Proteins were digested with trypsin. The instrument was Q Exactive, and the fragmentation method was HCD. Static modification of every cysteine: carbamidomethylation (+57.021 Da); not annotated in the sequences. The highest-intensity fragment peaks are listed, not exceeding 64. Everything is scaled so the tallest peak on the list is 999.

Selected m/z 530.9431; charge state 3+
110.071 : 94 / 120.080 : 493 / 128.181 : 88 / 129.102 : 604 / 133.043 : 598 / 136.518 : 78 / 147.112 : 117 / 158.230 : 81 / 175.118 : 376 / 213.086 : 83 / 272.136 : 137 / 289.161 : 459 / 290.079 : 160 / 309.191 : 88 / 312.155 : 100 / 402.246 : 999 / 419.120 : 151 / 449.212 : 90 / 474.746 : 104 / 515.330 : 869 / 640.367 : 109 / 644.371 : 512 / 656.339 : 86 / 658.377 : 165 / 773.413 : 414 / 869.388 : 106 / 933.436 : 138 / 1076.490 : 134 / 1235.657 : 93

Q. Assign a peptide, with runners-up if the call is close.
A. SKLESLCEELINR
ID confidence: 95%

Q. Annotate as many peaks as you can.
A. [(133.043, "C(cam) immonium"), (175.118, "y1"), (272.136, "y2-NH3"), (289.161, "y2"), (290.079, "internal-CE"), (402.246, "y3"), (419.120, "internal-CEE"), (515.330, "y4"), (640.367, "b6-H2O"), (644.371, "y5"), (658.377, "b6"), (773.413, "y6"), (933.436, "y7"), (1076.490, "b9")]

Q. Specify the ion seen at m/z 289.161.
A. What appears at m/z 289.161 is y2, namely the last 2 residues (NR), charge 1+.